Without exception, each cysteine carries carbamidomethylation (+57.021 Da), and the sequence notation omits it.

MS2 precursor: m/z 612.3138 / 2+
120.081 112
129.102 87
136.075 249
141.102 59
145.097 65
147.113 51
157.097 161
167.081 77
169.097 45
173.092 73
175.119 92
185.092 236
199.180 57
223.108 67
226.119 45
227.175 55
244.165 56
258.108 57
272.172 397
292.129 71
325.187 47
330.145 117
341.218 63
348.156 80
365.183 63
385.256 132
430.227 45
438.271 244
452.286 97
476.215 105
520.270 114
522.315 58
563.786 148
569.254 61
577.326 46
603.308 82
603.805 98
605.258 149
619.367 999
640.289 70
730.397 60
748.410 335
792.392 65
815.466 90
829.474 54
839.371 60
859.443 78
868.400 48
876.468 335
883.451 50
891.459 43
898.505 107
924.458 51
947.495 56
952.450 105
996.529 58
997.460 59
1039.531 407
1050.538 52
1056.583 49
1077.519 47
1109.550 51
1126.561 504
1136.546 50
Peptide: PSYQEPHLPR (99%)
Formula: C55H82N16O16
Precursor error: +2.9 ppm
Intensity explained: 70%
Bonds covered: 9 of 9
Precursor neutral mass: 1222.613 Da
Peptide ends: one end was not made by the enzyme
Order taken from the database: none
Fragment ions: Imm-Y (136.075), a2 (157.097), b2-H2O (167.081), y1 (175.119), b2 (185.092), QE internal (258.108), y2 (272.172), YQ internal (292.129), b3-H2O (330.145), b3 (348.156), y3 (385.256), y7-NH3 2+ (430.227), b4 (476.215), y8 2+ (520.270), y4 (522.315), y9 2+ (563.786), precursor-H2O 2+ (603.308), precursor-NH3 2+ (603.805), b5 (605.258), y5 (619.367), y6-H2O (730.397), y6 (748.410), b7 (839.371), y7-NH3 (859.443), y7 (876.468), a8 (924.458), b8 (952.450), y8 (1039.531), y9 (1126.561)

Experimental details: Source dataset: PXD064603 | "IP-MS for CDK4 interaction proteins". Derived from Homo sapiens. Recorded for this sample: strain: HEK-293T; material: cells; genotype: Flag empty vector; treatment: anti-Flag immunoprecipitation; time: 48 h after transfection; extract: Flag M2-agarose pull-down, SDS-PAGE. Protease used: trypsin. The instrument in this experiment was Orbitrap Fusion Lumos; ions were fragmented by HCD.